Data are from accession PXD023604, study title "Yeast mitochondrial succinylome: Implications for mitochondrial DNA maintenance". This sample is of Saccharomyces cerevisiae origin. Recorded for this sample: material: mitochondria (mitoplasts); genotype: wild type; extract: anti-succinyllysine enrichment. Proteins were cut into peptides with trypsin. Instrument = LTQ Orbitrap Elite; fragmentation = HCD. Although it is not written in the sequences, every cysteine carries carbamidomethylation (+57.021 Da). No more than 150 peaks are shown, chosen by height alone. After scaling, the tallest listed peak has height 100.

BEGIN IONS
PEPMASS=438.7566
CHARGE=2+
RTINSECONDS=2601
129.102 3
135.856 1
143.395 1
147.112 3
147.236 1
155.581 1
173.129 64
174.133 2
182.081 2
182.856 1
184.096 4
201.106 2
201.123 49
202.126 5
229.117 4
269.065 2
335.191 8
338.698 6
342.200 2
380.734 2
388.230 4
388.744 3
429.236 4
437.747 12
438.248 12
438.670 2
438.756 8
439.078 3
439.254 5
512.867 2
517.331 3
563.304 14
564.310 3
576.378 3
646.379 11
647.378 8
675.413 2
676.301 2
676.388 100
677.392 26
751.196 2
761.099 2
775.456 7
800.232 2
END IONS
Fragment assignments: y1 +K at 147.112, y3 +ST at 335.191, y4 +K(succ) at 563.304, y5 +L at 676.388, y5 2+ at 338.698, y6 +V at 775.456, y6 2+ at 388.230, b2 +TV at 201.123, y1-H2O at 129.102, a2 at 173.129, parent 2+ at 438.756, internal-LK(succ) at 342.200, internal-LK(succ)S at 429.236, a2 13C at 174.133, b2 13C at 202.126, parent 2+ 13C at 439.254, y4 13C at 564.310, y5 13C at 677.392
Possible sequences:
#1 TVLK(succ)STK, 95%
PTMs: succinylation on K4
Calculated mass: 875.4964 Da
Backbone bonds with an ion: 5 of 6
Protein match: 2-methoxy-6-polyprenyl-1,4-benzoquinol methylase, mitochondrial (COQ5, P49017)
Position in protein: 57-63